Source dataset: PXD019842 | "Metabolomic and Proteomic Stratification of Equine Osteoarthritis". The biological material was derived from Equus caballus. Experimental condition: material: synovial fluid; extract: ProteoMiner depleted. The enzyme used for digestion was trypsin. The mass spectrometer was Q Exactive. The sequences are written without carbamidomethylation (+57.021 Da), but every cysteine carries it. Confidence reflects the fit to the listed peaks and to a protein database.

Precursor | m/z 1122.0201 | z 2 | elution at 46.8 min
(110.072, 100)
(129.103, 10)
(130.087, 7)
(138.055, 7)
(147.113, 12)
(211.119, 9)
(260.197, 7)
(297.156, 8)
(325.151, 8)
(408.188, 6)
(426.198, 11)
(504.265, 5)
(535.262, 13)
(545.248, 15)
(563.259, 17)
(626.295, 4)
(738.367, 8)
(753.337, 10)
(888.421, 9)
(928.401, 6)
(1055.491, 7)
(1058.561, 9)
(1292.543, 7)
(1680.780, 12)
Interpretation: AN(-nh3)GVTHPIDYHTTDYADEIK
Conf.: very low
Fragment assignments:
(110.072, 100) (imm H)
(129.103, 10) (y1-H2O)
(130.087, 7) (y1-NH3)
(138.055, 7) (unassigned)
(147.113, 12) (y1)
(211.119, 9) (unassigned)
(260.197, 7) (y2)
(297.156, 8) (a4)
(325.151, 8) (b4)
(408.188, 6) (b5-H2O)
(426.198, 11) (b5)
(504.265, 5) (y4)
(535.262, 13) (a6)
(545.248, 15) (b6-H2O)
(563.259, 17) (b6)
(626.295, 4) (internal PIDYH)
(738.367, 8) (y6)
(753.337, 10) (b14++)
(888.421, 9) (b9)
(928.401, 6) (unassigned)
(1055.491, 7) (y9)
(1058.561, 9) (unassigned)
(1292.543, 7) (unassigned)
(1680.780, 12) (y14)